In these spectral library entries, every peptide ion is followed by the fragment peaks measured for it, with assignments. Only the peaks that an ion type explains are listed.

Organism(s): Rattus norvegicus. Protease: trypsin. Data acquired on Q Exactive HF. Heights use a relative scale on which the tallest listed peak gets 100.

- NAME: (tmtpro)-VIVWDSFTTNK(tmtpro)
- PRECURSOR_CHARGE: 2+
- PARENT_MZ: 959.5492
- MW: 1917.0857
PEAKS
120.081: 31 immonium F
305.215: 52 cleaved tag
376.288: 35 a1
404.283: 100 b1
451.320: 58 y1
517.367: 80 b2
565.363: 27 y2
616.436: 69 b3
666.412: 29 y3
767.460: 33 y4
802.516: 18 b4
917.542: 44 b5
1001.560: 48 y6
1116.587: 34 y7
1302.667: 41 y8
1401.737: 22 y9
1514.819: 26 y10
Assignment confidence: very high, 99%

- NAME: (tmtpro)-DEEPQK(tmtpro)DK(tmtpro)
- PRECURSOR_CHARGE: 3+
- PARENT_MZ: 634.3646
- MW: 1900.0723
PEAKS
305.214: 36 cleaved tag
420.241: 39 b1
451.320: 64 y1
549.284: 28 b2
566.347: 25 y2
650.332: 22 a3
678.326: 86 b3
1223.759: 100 y5
1450.766: 51 b7
1481.846: 33 y7
Assignment confidence: very high, 99%

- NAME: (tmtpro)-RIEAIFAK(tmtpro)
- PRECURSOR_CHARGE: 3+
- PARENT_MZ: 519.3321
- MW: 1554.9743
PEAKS
120.081: 21 immonium F
305.214: 7 cleaved tag
451.320: 24 y1
522.357: 26 y2
669.425: 25 y3
686.415: 18 b3-NH3
703.442: 25 b3
746.483: 10 a4
757.452: 25 b4-NH3
774.479: 21 b4
859.568: 28 a5
870.536: 12 b5-NH3
887.563: 29 b5
1006.637: 13 a6
1034.631: 29 b6
1077.674: 20 a7
1105.668: 22 b7
1555.979: 100 precursor
Assignment confidence: very high, 99%

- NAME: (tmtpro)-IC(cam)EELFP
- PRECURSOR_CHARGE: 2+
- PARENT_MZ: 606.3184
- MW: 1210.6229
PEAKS
116.071: 58 y1
120.081: 62 immonium F
241.082: 2 internal EE-H2O
259.092: 3 internal EE
263.139: 13 y2
290.080: 2 internal C(cam)E
305.214: 4 cleaved tag
390.303: 5 a1
401.112: 1 internal C(cam)EE-H2O
418.298: 26 b1
419.123: 2 internal C(cam)EE
550.334: 1 a2
578.329: 17 b2
679.377: 4 a3
707.371: 30 b3
808.419: 16 a4
836.414: 100 b4
921.503: 10 a5
949.498: 31 b5
1068.572: 2 a6
1096.566: 3 b6
Assignment confidence: very high, 99%

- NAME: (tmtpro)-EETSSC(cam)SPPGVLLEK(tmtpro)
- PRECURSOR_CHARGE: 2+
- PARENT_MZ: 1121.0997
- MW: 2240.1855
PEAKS
305.214: 16 cleaved tag
434.257: 15 b1
451.320: 39 y1
563.299: 15 b2
580.362: 22 y2
664.347: 13 b3
693.446: 26 y3
751.379: 13 b4
806.530: 29 y4
838.410: 11 b5
962.620: 10 y6
970.446: 11 a6
998.441: 26 b6
1057.479: 12 a7
1059.672: 25 y7
1067.463: 20 b7-H2O
1085.474: 65 b7
1112.104: 11 precursor-H2O 2+
1156.725: 100 y8
1243.759: 15 y9
1336.601: 8 b10
1435.667: 20 b11
1548.752: 13 b12
1661.838: 8 b13
1790.865: 8 b14
Assignment confidence: very high, 99%